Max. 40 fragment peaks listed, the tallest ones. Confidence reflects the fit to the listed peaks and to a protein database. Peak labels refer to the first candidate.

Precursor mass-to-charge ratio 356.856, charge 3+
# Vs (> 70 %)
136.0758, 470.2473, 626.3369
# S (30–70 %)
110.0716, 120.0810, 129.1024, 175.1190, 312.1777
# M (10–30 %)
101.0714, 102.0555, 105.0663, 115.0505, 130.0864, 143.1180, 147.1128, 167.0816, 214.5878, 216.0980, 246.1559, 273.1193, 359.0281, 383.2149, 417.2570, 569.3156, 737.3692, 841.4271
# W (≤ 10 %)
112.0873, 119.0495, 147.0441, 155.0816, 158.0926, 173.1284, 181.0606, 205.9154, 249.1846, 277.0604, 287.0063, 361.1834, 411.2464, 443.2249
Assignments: y1 +R at 175.1190, y2 +H at 312.1777, y3 +A at 383.2149, y4 +S at 470.2473, y5 +V at 569.3156, y6 +G at 626.3369, y8 +SQ at 841.4271, b2 +GG at 115.0505, b5 +LSQ at 443.2249, y1-NH3 at 158.0926, y7-NH3 at 737.3692, int SQ at 216.0980, int SQG at 273.1193, Q immonium at 101.0714, H immonium at 110.0716, R-NH3 immonium at 112.0873
Proposed sequence: GGLSQGVSAHR
Chance of being right: 99%
Modified residues: none; Formula: C43H73N17O15; Theoretical neutral mass: 1067.5472 Da; Precursor neutral mass: 1067.546 Da

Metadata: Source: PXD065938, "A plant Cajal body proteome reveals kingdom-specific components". Sampled organism(s): Nicotiana benthamiana. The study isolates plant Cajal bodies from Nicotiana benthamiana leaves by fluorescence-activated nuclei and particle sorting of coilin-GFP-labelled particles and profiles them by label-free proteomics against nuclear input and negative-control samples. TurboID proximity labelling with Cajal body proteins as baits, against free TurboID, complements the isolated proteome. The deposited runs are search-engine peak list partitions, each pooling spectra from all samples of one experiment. Experimental condition: material: leaf; extract: streptavidin-enriched biotinylated proteins; treatment: biotin labelling; method: Q Exactive HF, top7; pooled peak list. Protease for the digest: trypsin. Processing: isotope clusters collapsed and converted to charge 1; other peaks left as measured.